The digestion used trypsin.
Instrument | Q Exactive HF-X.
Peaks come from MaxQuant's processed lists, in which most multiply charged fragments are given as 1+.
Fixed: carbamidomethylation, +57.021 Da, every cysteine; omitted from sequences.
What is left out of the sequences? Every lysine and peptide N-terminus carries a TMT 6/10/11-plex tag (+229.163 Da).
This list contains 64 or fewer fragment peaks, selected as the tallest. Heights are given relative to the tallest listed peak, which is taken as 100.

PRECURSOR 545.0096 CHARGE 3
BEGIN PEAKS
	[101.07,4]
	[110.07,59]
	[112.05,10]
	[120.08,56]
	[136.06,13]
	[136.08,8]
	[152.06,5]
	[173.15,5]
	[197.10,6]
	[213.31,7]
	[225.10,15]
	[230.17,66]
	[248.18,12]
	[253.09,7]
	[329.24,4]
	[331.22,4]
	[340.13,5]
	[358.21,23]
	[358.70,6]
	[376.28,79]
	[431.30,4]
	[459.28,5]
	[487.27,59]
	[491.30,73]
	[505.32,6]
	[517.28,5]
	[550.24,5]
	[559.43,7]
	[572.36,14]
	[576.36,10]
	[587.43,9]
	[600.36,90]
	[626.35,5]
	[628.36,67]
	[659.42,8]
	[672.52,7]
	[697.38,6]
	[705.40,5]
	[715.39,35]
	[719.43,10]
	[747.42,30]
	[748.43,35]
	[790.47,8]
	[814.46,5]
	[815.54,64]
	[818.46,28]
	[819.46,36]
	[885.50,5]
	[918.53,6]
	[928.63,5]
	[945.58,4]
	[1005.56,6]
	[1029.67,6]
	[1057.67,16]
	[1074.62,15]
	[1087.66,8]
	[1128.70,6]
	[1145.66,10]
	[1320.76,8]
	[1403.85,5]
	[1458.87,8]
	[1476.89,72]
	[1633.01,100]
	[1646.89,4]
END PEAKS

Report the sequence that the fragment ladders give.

The neutral mass is 1632.007 Da for the 3+ precursor at m/z 545.0096.

We read the y series from the C-terminus, starting from water plus a proton (19.018):
y1 376.28: +357.26 = K(+229.16)
y2 505.32: +129.04 = E
y3 576.36: +71.04 = A
y4 705.40: +129.04 = E
From the final y ion to the whole peptide (MH+): 927.61 = a gap, left open

b fragments, read from the N-terminus, starting with one proton (1.007):
b1 587.43: +586.42 = K(+229.16) with the terminal +229.16
b3 815.54: +228.11 = a gap, perhaps D + L/I, or E + V, or M + P
b4 928.63: +113.09 = L/I
b5 1057.67: +129.04 = E
b6 1128.70: +71.03 = A
Delta (MH+ - H2O - last b): 486.30 = a gap, perhaps E + K(+229.16)

Result: K<gap 228.11>LEAEK, incomplete where a mass is shown. Mass does not tell L from I, so L stands for either.

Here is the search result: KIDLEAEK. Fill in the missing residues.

ID accounts for the 228.11 gap (calc. 228.111).
Peptide mass: 1632.007 Da (calculated).

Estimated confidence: high, 99%
Interpreted peaks: {"whole tag": 230.17, "y1": 376.28, "y2": 505.32, "a1": 559.43, "y3": 576.36, "b1": 587.43, "a2": 672.52, "y4": 705.40, "b3": 815.54, "b4": 928.63, "a5": 1029.67, "b5": 1057.67, "b6": 1128.70, "parent": 1633.01}